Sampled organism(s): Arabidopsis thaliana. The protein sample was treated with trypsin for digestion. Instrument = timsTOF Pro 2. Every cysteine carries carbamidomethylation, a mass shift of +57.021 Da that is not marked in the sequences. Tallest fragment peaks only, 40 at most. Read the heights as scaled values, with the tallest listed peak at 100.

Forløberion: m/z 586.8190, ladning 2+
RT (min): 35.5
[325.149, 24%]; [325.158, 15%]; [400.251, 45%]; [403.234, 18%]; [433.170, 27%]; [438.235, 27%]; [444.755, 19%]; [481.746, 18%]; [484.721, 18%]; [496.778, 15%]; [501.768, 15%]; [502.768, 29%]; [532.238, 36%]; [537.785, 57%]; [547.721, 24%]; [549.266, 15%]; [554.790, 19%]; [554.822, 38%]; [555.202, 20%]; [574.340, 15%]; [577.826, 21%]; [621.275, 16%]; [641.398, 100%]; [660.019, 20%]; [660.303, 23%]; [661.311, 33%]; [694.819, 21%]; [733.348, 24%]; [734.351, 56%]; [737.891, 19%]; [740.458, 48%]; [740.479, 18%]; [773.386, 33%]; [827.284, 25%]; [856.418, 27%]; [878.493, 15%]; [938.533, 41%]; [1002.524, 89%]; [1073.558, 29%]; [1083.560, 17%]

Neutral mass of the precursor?
In daltons, 1171.623, from (m/z − 1.00728) × 2.

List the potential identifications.
VADM[Oxidation]VQLPGVK - 0.99

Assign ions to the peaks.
[(400.251, "y4"), (641.398, "y6"), (740.458, "y7"), (1002.524, "y9"), (501.768, "y9++"), (1073.558, "y10"), (433.170, "b4"), (532.238, "b5"), (660.303, "b6"), (773.386, "b7"), (554.822, "precursor-CH4SO++"), (577.826, "precursor-H2O++")]

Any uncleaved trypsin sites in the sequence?
None were missed.

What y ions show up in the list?
y4, y6, y7, y9 and y10.